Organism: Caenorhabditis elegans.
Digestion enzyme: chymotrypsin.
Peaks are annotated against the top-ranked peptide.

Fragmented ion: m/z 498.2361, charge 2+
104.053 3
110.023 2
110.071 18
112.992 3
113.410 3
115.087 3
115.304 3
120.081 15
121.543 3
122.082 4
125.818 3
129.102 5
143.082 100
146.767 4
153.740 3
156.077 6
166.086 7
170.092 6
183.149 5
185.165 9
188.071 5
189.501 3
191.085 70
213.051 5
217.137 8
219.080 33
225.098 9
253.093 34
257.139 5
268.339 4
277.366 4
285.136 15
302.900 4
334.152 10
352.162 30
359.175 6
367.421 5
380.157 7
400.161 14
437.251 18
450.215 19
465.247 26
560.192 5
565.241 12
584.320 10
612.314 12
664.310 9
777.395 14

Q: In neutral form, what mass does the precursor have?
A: 994.458 Da = 2 × (m/z − 1.00728).

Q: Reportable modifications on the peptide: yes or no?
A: Modifications to report: none.

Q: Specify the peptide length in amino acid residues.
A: Number of residues: 8.

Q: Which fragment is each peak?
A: 166.086 [y1 +F], 450.215 [y3 +HF], 565.241 [y4 +D], 664.310 [y5 +V], 777.395 [y6 +L], 219.080 [b2 +SM], 191.085 [a2], 352.162 [internal-VDH], 400.161 [internal-DHF], 465.247 [internal-LVDH], 104.053 [Imm-M], 110.071 [Imm-H], 120.081 [Imm-F]

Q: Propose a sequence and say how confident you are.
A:
* SMLVDHFF, very high, 99%

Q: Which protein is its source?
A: CTCHY-type domain-containing protein (CELE_F33A8.4, O62214), residues 279 to 286.

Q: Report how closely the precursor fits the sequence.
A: By calculation the m/z is 498.2364, which means an error of -0.6 ppm.

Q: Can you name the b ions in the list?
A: b2.